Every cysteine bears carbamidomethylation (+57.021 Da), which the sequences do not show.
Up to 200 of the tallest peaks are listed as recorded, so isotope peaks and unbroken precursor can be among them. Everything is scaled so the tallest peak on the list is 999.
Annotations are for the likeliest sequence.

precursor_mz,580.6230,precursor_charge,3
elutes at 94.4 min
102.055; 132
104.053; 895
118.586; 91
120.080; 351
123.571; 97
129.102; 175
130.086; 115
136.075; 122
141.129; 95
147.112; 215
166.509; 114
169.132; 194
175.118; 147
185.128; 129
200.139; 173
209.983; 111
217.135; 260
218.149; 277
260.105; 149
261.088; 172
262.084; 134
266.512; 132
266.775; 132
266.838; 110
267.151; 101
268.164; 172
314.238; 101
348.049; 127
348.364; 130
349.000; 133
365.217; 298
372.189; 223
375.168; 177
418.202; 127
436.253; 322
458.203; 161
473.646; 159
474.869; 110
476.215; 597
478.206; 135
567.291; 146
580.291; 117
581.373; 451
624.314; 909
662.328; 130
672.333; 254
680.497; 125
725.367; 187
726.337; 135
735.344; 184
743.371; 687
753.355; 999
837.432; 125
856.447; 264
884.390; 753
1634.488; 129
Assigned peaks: Imm-E (102.055); Imm-M (104.053); Imm-F (120.080); y1-H2O (129.102); y1-NH3 (130.086); y1 (147.112); internal AL (185.128); y2-H2O (200.139); y2 (218.149); internal GMA (260.105); internal ME (261.088); b2 (262.084); internal PVA (268.164); y3 (365.217); b3 (375.168); y4 (436.253); b4-H2O (458.203); b4 (476.215); y5 (567.291); y6 (624.314); b6 (672.333); b7-H2O (725.367); y7-H2O (735.344); b7 (743.371); y7 (753.355); b8 (856.447); y8 (884.390)
Suggested sequence: M[Oxidation]NLTPVALMEGMAFAK, probability 0.99
Chemical formula: C76H126N18O22S3; Precursor error: +0.9 ppm; Share of listed intensity explained: 68%; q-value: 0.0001; Neutral mass: 1738.847 Da

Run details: Derived from Marchantia polymorpha. Proteins were subjected to digestion with trypsin. Acquisition details: instrument Q Exactive Plus, fragmentation HCD.